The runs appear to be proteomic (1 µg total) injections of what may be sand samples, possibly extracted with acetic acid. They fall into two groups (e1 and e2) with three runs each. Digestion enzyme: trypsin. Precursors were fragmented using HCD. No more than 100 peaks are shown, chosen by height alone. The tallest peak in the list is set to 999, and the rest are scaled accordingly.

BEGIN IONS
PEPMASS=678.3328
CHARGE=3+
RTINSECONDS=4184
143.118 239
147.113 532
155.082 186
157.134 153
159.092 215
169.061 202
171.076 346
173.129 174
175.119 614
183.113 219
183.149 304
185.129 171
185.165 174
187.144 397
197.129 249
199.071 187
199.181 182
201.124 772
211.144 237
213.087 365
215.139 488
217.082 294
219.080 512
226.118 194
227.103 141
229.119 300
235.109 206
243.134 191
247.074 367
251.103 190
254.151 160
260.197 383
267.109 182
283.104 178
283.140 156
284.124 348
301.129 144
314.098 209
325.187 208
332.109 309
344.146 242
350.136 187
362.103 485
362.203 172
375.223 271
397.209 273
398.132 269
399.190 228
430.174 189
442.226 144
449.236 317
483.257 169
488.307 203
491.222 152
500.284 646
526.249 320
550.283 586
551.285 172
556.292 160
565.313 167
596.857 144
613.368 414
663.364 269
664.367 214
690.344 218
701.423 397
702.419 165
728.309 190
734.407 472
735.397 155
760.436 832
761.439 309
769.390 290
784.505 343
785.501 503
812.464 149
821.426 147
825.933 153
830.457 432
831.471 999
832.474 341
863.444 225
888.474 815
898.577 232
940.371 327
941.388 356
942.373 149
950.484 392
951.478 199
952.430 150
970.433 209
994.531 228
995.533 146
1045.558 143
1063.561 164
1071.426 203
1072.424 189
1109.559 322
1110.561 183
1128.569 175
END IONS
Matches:
- ESDIPDALELSEAITSNTK: strong
Theoretical neutral mass: 2031.9848 Da
Precursor error: -4.0 ppm
Share of listed intensity explained: 18%
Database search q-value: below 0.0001
Measured neutral mass: 2031.977 Da
Assignments: 147.113: y1+ | 362.203: y3+ | 449.236: y4+ | 550.283: y5+ | 663.364: y6+ | 734.407: y7+ | 863.444: y8+ | 950.484: y9+ | 1063.561: y10+ | 217.082: b2+ | 332.109: b3+ | 728.309: b7+ | 970.433: b9+ | 1045.558: y10-H2O+ | 199.071: b2-H2O+ | 314.098: b3-H2O+ | 952.430: b9-H2O+ | 551.285: y5+ isotope | 664.367: y6+ isotope